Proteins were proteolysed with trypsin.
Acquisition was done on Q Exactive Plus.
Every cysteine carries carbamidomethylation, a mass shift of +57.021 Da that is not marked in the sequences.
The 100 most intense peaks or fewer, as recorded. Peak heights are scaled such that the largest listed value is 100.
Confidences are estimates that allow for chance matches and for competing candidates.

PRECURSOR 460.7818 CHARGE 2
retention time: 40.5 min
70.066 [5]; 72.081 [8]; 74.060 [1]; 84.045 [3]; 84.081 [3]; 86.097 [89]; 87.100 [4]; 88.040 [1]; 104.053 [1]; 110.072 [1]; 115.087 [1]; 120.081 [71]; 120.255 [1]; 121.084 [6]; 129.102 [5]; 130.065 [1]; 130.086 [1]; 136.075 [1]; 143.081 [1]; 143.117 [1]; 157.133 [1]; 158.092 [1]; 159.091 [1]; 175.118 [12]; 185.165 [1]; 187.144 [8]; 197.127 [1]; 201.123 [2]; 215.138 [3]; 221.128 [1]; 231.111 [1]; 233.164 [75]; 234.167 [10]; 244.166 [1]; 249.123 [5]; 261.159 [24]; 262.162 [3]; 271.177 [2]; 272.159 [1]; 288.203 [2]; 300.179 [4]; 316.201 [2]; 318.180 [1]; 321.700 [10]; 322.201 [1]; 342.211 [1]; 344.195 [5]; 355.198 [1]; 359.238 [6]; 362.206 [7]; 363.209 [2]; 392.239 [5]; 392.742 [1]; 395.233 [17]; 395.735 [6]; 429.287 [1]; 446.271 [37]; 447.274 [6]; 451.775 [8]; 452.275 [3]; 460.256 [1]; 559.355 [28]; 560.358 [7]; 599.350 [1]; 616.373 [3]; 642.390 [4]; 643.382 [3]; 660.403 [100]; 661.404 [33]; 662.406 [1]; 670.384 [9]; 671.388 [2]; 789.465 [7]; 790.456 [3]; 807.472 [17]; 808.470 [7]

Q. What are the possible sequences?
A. LFTLSALR
Conf.: 0.99

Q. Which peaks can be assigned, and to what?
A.
660.40,y6
86.10,imm. L/I
233.16,a2
120.08,imm. F
446.27,y4
661.40,y6 isotope
559.36,y5
261.16,b2
395.23,y7-H2O²⁺
807.47,y7
175.12,y1
234.17,a2 isotope
321.70,y6-H2O²⁺
451.78,precursor-H2O²⁺
187.14,int(TL-CO)
362.21,b3
560.36,y5 isotope
789.47,y7-H2O
808.47,y7 isotope
447.27,y4 isotope
121.08,imm. F isotope
359.24,y3
395.74,y7-H2O²⁺ isotope
249.12,int(FT)
344.20,b3-H2O
87.10,imm. L/I isotope
642.39,y6-H2O
215.14,int(TL)
262.16,b2 isotope
643.38,y6-NH3
452.28,precursor-H2O²⁺ isotope
201.12,int(LS)
288.20,y2
363.21,b3 isotope
271.18,y2-NH3
322.20,y6-H2O²⁺ isotope
662.41,y6 2nd isotope
74.06,imm. T
221.13,int(FT-CO)
342.21,y3-NH3
158.09,y1-NH3
197.13,int(TL-H2O)
231.11,int(FT-H2O)
272.16,int(LSA)

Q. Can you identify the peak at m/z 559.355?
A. That's y5 at m/z 559.355, in other words the last 5 residues (LSALR), charge 1+.

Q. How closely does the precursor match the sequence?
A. theoretical_mz=460.7818; error=-0.1 ppm.

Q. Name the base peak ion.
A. m/z 660.403 is labelled y6, which refers to the last 6 residues (TLSALR), charge 1+.